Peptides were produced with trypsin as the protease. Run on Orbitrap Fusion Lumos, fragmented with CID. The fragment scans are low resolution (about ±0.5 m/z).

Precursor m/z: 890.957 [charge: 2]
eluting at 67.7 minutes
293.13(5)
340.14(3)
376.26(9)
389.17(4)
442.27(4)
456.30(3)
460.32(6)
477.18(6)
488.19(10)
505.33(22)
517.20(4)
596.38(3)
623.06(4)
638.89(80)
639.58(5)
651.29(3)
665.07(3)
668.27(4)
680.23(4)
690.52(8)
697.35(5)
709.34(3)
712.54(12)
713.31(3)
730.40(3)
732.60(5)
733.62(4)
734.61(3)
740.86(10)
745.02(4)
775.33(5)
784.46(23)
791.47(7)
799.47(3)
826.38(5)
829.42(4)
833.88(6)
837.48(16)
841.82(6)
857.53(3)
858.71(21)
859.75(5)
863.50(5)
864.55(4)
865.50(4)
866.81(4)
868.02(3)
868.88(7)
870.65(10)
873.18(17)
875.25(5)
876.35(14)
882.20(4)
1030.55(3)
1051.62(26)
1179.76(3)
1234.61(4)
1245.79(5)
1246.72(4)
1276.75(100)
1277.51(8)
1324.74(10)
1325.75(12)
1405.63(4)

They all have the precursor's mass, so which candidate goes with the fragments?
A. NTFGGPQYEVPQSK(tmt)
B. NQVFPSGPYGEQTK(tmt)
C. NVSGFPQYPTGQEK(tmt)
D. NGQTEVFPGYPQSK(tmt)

The answer is C. Count the b and y ions that match: 5 for A, 8 for B, 14 for C and 5 for D.

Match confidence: 99%
Fragment matches: b4-18 = 340.14 | y1 = 376.26 | b5-17 = 488.19 | b5 or y2 = 505.33 | y9^2 = 638.89 | y4 = 690.52 | y10^2 or b7-18 = 712.54 | b7 = 730.40 | y11^2 = 740.86 | y12^2 = 784.46 | y5 = 791.47 | a8 = 865.50 | b8-17 = 876.35 | precursor-18^2 = 882.20 | y7 = 1051.62 | y8 = 1179.76 | y9 = 1276.75 | b13 = 1405.63